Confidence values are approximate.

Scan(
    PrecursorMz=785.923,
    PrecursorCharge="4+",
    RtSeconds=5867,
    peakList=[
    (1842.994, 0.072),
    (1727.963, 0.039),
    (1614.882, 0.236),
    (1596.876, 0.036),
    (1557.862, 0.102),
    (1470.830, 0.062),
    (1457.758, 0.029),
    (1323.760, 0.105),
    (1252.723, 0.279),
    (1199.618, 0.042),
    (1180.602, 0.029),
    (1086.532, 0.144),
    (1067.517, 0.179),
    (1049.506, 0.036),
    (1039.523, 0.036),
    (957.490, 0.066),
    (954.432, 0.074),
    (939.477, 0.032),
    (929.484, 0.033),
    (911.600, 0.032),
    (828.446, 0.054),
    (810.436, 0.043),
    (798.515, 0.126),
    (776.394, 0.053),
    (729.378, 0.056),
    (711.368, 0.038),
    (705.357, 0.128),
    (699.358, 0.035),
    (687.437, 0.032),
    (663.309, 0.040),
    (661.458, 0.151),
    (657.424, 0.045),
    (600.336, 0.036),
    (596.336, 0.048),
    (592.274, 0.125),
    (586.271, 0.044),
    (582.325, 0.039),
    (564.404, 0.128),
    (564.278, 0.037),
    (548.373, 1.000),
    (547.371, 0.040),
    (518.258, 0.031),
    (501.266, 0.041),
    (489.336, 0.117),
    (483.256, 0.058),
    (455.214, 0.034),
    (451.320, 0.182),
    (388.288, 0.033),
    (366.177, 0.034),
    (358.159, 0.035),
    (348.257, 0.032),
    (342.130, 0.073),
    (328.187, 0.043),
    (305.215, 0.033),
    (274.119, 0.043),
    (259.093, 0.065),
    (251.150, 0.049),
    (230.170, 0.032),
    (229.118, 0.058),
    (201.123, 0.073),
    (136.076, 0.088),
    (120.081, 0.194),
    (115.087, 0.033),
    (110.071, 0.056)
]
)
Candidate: AAGTTVVEVEEIVDIGSFAPEDIHIPK(+304.21), probability 0.99
Molecular formula: C135[13C]7H227N31[15N]2O46
Bond coverage: 19 of 26
Protein match: Succinyl-CoA:3-ketoacid coenzyme A transferase 1, mitochondrial (Oxct1, B2GV06)
Residues: 237-263
Ion assignments: imm H at 110.071; a2 at 115.087; imm F at 120.081; int TV at 201.123; int VE at 229.118; int IH at 251.150; int EE at 259.093; tag ion at 305.215; int VVE at 328.187; int PED at 342.130; int EVE at 358.159; int DIH at 366.177; y1 at 451.320; int PEDI at 455.214; b6-H2O at 483.256; b6 at 501.266; y2 at 548.373; b7-H2O at 582.325; int PEDIH at 592.274; b7 at 600.336; y3 at 661.458; int PEDIHI at 705.357; b8-H2O at 711.368; b8 at 729.378; y4 at 798.515; b9-H2O at 810.436; b9 at 828.446; y5 at 911.600; b10-H2O at 939.477; b10 at 957.490; b11 at 1086.532; b12 at 1199.618; y8 at 1252.723; y9 at 1323.760; y10 at 1470.830; y11 at 1557.862; y12-H2O at 1596.876; y12 at 1614.882; y13 at 1727.963; y14 at 1842.994

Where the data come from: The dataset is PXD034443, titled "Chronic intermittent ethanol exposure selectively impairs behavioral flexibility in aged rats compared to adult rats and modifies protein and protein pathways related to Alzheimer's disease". Sample source (organism): Rattus norvegicus. Experimental condition: material: hippocampus; time: young adult (8 weeks old at start); tmt mix: ethanol gavage and water gavage rats; fraction: 15. The digestion used trypsin. Which instrument? Q Exactive HF.